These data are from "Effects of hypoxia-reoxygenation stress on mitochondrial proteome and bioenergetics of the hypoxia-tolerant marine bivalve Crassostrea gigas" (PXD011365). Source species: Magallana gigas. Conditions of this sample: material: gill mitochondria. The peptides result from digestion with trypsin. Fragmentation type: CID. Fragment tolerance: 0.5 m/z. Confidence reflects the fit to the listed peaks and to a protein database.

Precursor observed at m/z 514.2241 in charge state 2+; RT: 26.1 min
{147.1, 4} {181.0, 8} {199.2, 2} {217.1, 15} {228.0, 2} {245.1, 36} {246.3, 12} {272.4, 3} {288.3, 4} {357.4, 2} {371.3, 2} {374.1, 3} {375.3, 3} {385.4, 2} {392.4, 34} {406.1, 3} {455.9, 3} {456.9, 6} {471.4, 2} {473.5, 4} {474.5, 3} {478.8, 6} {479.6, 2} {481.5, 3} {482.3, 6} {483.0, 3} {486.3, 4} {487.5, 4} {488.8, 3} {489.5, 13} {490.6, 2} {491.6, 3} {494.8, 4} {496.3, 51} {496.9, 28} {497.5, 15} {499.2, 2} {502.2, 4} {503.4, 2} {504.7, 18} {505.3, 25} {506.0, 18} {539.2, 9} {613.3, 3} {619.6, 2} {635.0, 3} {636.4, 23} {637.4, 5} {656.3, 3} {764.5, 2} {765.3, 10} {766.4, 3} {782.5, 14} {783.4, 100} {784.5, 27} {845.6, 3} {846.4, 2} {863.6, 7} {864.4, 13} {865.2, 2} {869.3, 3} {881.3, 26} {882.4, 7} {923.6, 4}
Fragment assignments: y1 = 147.1, a2 = 217.1, b2 = 245.1, b3-H2O = 374.1, y3 = 375.3, b3 or y6++ = 392.4, y4-H2O = 471.4, y4 = 489.5, y4 isotope = 490.6, p-H2O++ = 505.3, b4 = 539.2, y5 = 636.4, y5 isotope = 637.4, b6-NH3 = 765.3, b6 = 782.5, y6 = 783.4, y6 isotope = 784.5, b7-NH3 = 864.4, b7-NH3 isotope = 865.2, b7 = 881.3, b7 isotope = 882.4
Peptide call: DEFM(ox)NEVK (prob. 0.99)
PTMs: oxidation on M4
Formula: C43H66N10O17S
Precursor mass error: +0.8 ppm
Share of listed intensity explained: 58%
Cleavages seen: 6 of 7
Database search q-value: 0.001
Protein: Mitochondrial import inner membrane translocase subunit (CGI_10011086, K1RCL2)
Measured neutral mass: 1026.434 Da
Stretches of unproven order: D1-E2